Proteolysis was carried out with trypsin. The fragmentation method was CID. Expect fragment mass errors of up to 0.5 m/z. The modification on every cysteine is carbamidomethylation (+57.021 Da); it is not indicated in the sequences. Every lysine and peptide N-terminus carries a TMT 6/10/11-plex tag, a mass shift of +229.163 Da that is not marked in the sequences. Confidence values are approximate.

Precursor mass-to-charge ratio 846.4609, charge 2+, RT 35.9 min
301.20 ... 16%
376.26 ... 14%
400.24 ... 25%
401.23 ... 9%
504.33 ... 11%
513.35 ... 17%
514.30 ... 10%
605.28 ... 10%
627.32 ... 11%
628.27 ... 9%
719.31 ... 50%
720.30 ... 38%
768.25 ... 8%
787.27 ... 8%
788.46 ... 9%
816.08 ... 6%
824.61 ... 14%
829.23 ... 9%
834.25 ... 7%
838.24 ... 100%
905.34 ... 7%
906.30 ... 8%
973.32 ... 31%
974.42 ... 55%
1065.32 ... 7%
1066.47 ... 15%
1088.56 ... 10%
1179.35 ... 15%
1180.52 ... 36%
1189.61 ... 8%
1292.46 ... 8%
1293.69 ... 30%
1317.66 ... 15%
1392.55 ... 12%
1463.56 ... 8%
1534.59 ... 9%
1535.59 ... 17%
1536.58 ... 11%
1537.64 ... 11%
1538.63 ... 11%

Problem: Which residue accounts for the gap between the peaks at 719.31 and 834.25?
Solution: The residue mass of aspartate (D) is 115.03, which matches the gap of 114.94.

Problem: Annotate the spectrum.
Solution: b1 at 301.20; y1 at 376.26; b2 at 400.24; b2 iso1 at 401.23; y3 at 504.33; b3 at 513.35; y4 at 605.28; b4 at 627.32; y5 at 719.31; b5 at 787.27; y6 at 834.25; prec-17(2+) at 838.24; y7 at 905.34; b7 at 973.32; y8 at 1065.32; y10 at 1292.46

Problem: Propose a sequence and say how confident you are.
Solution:
  AVINCADNTGAK (0.99)

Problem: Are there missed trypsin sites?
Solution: It has none.

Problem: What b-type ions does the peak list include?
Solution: b1, b2, b3, b4, b5 and b7.

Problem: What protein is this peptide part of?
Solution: Large ribosomal subunit protein uL14 (Rpl23, P62830), residues 24 to 35.